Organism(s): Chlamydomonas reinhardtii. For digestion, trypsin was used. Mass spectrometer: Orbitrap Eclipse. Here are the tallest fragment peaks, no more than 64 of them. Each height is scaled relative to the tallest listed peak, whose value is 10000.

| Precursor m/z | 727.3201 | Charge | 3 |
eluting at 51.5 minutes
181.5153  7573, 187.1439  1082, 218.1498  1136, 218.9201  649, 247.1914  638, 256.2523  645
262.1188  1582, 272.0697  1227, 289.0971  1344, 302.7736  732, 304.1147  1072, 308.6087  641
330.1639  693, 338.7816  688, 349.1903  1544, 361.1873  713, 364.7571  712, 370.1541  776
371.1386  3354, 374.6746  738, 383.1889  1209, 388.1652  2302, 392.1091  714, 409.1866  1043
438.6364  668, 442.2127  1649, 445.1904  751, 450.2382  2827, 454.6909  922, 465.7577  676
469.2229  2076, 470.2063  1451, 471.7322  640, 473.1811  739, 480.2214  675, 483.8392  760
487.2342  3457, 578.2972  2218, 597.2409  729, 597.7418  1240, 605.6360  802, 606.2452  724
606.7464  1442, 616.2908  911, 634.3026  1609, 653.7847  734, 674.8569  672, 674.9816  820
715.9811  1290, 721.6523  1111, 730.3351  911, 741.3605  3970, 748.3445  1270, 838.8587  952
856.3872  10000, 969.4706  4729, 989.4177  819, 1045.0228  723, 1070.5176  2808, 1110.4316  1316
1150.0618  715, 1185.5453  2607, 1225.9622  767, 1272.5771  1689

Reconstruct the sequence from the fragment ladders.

The precursor ion at m/z 727.3201 carries charge 3+, so its neutral mass is 2178.938 Da.

Reading the y ions from the C-terminus, with water plus a proton (19.018) as the start:
y2 218.1498: +199.1320 = a gap (could be A + K, in either order)
y3 349.1903: +131.0405 = M
y4 450.2382: +101.0479 = T
y5 578.2972: +128.0590 = Q
y6 741.3605: +163.0633 = Y
y7 856.3872: +115.0267 = D
y8 969.4706: +113.0834 = L/I
y9 1070.5176: +101.0470 = T
y10 1185.5453: +115.0277 = D
y11 1272.5771: +87.0318 = S
Delta (MH+ - last y): 907.37 = an unassigned stretch

b ions in order from the N-terminus, measured from a proton (1.007):
b2 289.0971: +288.0898 = a gap (could be C(+57.02) + Q, in either order)
b3 388.1652: +99.0681 = V
b4 487.2342: +99.0690 = V
b5 634.3026: +147.0684 = F
b6 748.3445: +114.0419 = N
b ion 1110.4316: +362.0871 = an unassigned stretch

Between the cleavages of b 748.3445 and y 1272.5771, by the precursor mass: 160.03 = C(+57.02)

Putting the steps together: (288.0898 Da)VVFNC(cam)SDTLDYQTM(199.1320 Da). This is not a full sequence. L is written for L/I.

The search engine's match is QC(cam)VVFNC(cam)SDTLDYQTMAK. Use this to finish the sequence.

288.0898: QC(cam), 288.089 by calculation
199.1320: AK, 199.132 by calculation
Peptide mass: 2178.938 Da (calculated).

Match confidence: 0.99
Fragment ions: 218.1498 [y2], 349.1903 [y3], 450.2382 [y4], 578.2972 [y5], 741.3605 [y6], 856.3872 [y7], 969.4706 [y8], 1070.5176 [y9], 1185.5453 [y10], 1272.5771 [y11], 289.0971 [b2], 388.1652 [b3], 487.2342 [b4], 634.3026 [b5], 748.3445 [b6], 1110.4316 [b9], 272.0697 [b2-NH3], 370.1541 [b3-H2O], 371.1386 [b3-NH3], 469.2229 [b4-H2O], 470.2063 [b4-NH3], 616.2908 [b5-H2O], 730.3351 [b6-H2O], 262.1188 [internal FN], 304.1147 [internal SDT], 330.1639 [internal DTL], 361.1873 [internal VFN], 445.1904 [internal DTLD]